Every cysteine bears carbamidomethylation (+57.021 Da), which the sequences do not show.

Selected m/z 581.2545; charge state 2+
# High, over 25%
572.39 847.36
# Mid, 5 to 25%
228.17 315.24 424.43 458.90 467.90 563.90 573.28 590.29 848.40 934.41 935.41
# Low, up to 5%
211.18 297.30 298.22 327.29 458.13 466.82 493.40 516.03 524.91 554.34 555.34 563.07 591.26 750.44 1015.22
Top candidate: INSPCPGCEK
ID confidence: 0.99
Monoisotopic mass: 1160.4954 Da
Matched intensity: 88%
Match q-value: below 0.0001
Residues whose order the peaks leave open: P4-C5, P6-K10
Ions assigned:
- 211.18: b2-NH3
- 228.17: b2
- 298.22: b3-NH3
- 315.24: b3
- 424.43: y7(2+)
- 458.90: y8-H2O(2+)
- 467.90: y8(2+)
- 524.91: y9(2+)
- 554.34: b5-H2O
- 572.39: precursor-H2O(2+)
- 590.29: y5
- 591.26: y5 M+1
- 847.36: y7
- 848.40: y7 M+1
- 934.41: y8
- 935.41: y8 M+1

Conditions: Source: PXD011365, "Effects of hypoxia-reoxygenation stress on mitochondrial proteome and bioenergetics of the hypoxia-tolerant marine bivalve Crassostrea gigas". Organism of origin: Magallana gigas. Sample details: material: gill mitochondria; extract: phosphoprotein-enriched mitochondrial proteins. Proteins were subjected to digestion with trypsin. Low-resolution MS/MS; allow 0.5 m/z on fragment masses.